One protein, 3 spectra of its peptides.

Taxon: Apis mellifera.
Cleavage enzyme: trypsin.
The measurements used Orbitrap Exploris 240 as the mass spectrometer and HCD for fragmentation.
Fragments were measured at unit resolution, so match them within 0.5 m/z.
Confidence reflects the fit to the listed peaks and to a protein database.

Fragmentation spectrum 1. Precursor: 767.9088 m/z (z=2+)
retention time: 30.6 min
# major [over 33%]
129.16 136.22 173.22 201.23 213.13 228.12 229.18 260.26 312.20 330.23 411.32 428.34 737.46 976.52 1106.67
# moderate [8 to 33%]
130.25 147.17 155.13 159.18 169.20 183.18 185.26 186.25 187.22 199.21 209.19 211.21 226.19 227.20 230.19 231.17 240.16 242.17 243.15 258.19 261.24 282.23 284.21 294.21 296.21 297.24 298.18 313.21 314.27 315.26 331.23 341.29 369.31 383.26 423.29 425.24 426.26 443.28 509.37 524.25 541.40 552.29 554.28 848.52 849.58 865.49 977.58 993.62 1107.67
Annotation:
  129.16 y1-H2O
  136.22 immonium Y
  147.17 y1
  201.23 a2
  211.21 b2-H2O
  229.18 b2
  242.17 y2-H2O
  260.26 y2
  312.20 b3-H2O
  330.23 b3
  369.31 y6^2
  411.32 b4-H2O
  423.29 y3
  552.29 y4
  737.46 y6
  848.52 y7-NH3
  865.49 y7
  993.62 y8
  1106.67 y9
  1107.67 y9 iso1
Candidate sequences:
#1 VETVLQQGQEYLK 99%

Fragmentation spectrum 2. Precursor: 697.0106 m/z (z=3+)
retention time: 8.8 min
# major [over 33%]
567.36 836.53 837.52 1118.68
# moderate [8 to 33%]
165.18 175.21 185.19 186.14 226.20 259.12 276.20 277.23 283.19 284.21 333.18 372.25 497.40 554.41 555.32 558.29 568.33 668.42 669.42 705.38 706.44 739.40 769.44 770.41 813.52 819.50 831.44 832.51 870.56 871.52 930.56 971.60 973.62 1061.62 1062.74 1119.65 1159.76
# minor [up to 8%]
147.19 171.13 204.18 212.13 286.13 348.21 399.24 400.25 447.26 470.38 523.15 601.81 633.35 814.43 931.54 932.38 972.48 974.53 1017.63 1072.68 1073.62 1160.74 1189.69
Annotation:
  175.21 y1
  226.20 b2
  399.24 y3
  470.38 y4
  567.36 y5
  568.33 y5 iso1
  668.42 y6
  669.42 y6 iso1
  769.44 y7
  770.41 y7 iso1
  813.52 b9-H2O
  831.44 b9
  832.51 b9 iso1
  870.56 y8
  871.52 y8 iso1
  930.56 b10
  931.54 b10 iso1
  971.60 y9
  972.48 y9 iso1
  1017.63 b11
  1072.68 y10
  1118.68 b12
  1119.65 b12 iso1
  1159.76 y11
  1160.74 y11 iso1
Candidate sequences:
#1 KPSGASDTSVSTTTTTPASHR 99%

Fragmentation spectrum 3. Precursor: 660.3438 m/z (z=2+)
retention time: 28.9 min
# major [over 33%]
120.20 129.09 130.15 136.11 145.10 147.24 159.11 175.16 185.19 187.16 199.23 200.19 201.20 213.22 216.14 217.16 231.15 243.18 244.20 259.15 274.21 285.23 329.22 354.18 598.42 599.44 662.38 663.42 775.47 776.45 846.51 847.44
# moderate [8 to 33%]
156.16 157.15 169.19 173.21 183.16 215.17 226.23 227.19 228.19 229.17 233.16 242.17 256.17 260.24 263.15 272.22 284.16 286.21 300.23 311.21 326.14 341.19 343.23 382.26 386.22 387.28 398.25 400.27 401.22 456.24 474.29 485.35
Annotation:
  145.10 b2
  175.16 y1
  256.17 b3-H2O
  272.22 y2-H2O
  274.21 b3
  386.22 y3-NH3
  456.24 b5-H2O
  474.29 b5 or y4
  662.38 y6
  663.42 y6 iso1
  775.47 y7
  776.45 y7 iso1
  846.51 y8
  847.44 y8 iso1
Candidate sequences:
#1 SGESLALSTALDR 99%

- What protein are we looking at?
  Microtubule-actin cross-linking factor 1 isoform X1 (LOC408779, A0A7M7MKD6).